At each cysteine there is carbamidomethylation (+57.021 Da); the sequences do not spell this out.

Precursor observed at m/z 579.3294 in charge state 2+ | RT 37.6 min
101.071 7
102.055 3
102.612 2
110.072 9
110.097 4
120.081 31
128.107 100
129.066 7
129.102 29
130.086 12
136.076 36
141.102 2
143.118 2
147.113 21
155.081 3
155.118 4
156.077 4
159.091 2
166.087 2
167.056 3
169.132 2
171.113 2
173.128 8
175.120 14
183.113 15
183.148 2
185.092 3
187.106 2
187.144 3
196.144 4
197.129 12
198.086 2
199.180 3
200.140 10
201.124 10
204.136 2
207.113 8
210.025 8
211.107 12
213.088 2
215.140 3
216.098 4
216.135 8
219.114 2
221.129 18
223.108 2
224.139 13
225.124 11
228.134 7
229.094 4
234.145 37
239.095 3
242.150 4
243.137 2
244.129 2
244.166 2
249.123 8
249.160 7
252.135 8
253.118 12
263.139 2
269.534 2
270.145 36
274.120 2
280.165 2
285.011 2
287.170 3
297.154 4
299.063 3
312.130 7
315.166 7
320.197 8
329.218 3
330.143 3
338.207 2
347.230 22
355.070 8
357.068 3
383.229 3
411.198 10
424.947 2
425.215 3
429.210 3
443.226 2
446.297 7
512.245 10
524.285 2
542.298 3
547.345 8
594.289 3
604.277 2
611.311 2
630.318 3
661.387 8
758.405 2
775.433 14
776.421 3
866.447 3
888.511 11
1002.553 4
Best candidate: [Acetyl]-LNLNNTVLSK - 99%
Molecular formula: C50H88N14O17
Calculated monoisotopic mass: 1156.6452 Da
Mass error: -0.8 ppm
Explained intensity: 56%
Bonds covered: 9 of 9
Source protein: Bifunctional glutamate/proline--tRNA ligase (EPRS1, P07814)
Location: 426-435
Measured neutral mass: 1156.644 Da
Residues whose order the peaks leave open: none
Ions assigned:
147.11 y1+
234.15 y2+
347.23 y3+
446.30 y4+
547.35 y5+
661.39 y6+
775.43 y7+
888.51 y8+
1002.55 y9+
270.15 b2+
383.23 b3+
611.31 b5+
129.10 y1-H2O+
130.09 y1-NH3+
216.14 y2-H2O+
329.22 y3-H2O+
758.41 y7-NH3+
252.14 b2-H2O+
253.12 b2-NH3+
594.29 b5-NH3+
128.11 a1+
242.15 a2+
173.13 int(TV-CO)
183.11 int(TV-H2O)
198.09 int(NT-H2O)
200.14 int(NL-CO)
201.12 int(TV)
216.10 int(NT)
228.13 int(NL)
229.09 int(NN)
297.15 int(NTV-H2O)
312.13 int(NNT-H2O)
315.17 int(NTV)
330.14 int(NNT)
429.21 int(NNTV)
443.23 int(LNNT)

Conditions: Species: Homo sapiens. Sample conditions: material: ejaculated spermatozoa. enzyme=trypsin. Fragmentation = HCD.